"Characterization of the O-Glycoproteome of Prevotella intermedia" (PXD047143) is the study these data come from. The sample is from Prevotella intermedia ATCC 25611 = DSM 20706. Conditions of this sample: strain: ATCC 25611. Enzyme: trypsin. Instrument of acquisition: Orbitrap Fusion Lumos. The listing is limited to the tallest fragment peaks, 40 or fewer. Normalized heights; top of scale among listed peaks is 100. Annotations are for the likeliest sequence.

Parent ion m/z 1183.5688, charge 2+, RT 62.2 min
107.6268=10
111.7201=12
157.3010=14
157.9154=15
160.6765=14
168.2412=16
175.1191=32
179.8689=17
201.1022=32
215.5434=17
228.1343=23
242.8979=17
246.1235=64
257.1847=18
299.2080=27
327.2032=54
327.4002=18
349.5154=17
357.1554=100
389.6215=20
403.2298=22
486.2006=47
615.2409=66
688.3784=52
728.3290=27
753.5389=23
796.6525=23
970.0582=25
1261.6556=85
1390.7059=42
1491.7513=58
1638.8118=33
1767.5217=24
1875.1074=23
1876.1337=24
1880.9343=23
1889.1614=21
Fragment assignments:
m/z 175.1191: y1
m/z 403.2298: y3
m/z 688.3784: y5
m/z 1261.6556: y10
m/z 1390.7059: y11
m/z 1491.7513: y12
m/z 1638.8118: y13
m/z 1880.9343: y15
m/z 357.1554: b2
m/z 486.2006: b3
m/z 615.2409: b4
m/z 728.3290: b5
m/z 201.1022: a1
Best match: (ac)-WQEELFTEPFITDWVIDR (good)
Molecular formula: C112H156N24O33; Calculated mass: 2365.1267 Da; Precursor mass error: -1.5 ppm; Explained intensity: 54%; Bond coverage: 10 of 17; Observed mass: 2365.123 Da; Stretches of unproven order: W1-Q2, P9-D13, W14-V15, I16-D17